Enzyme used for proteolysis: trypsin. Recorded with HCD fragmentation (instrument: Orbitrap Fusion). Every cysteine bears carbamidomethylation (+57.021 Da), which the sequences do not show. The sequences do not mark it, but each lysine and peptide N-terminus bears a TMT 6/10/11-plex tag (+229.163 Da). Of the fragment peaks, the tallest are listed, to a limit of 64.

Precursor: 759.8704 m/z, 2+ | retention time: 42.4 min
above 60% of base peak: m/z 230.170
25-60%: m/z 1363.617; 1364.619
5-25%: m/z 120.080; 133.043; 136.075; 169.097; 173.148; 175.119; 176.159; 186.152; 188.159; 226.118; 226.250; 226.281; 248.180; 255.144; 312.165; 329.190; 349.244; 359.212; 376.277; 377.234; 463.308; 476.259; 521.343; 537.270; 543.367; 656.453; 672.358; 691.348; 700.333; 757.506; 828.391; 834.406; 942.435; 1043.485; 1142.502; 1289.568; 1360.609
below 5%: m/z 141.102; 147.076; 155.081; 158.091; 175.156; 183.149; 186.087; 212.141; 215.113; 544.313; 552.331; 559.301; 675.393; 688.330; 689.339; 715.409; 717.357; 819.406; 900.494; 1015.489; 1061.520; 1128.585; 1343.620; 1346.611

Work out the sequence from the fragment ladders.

The uncharged mass of the precursor at m/z 759.8704 (2+) is 1517.726 Da.

y ions: C-terminus first, starting mass water plus a proton (19.018):
y1 175.119: +156.101 = R
y3 329.190: +154.071 = a gap consistent with G + P
y4 476.259: +147.069 = F
y6 691.348: +215.089 = a gap consistent with N + T, or Q + S
y7 819.406: +128.058 = Q
y9 1142.502: +323.096 = a gap consistent with C(+57.02) + Y
Last y ion to whole peptide (MH+): 376.23 = F with the terminal +229.16

b ions read from the N-terminal end; the starting point is a proton (1.007):
b1 377.234: +376.227 = F with the terminal +229.16
b2 537.270: +160.036 = C(+57.02)
b3 700.333: +163.063 = Y
b4 828.391: +128.058 = Q
b5 942.435: +114.044 = N
b6 1043.485: +101.050 = T

These steps get as far as FCYQNTF{154.071}R, leaving the gaps open.

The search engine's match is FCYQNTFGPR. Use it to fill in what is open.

The gap of 154.071 is GP, calculated 154.074.
Total: 1517.729 Da calculated, 1517.726 Da from the precursor.

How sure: 0.99
Fragment annotation: {"immonium F": 120.08, "immonium C(cam)": 133.04, "immonium Y": 136.08, "y1-NH3+": 158.09, "y1+": 175.12, "tag ion": 230.17, "y2-NH3+": 255.14, "y3-NH3+": 312.17, "y3+": 329.19, "a1+": 349.24, "b1+": 377.23, "y4+": 476.26, "b2+": 537.27, "y5-H2O+": 559.30, "y6+": 691.35, "b3+": 700.33, "y7+": 819.41, "b4+": 828.39, "b5+": 942.44, "a6+": 1015.49, "b6+": 1043.49, "y9+": 1142.50}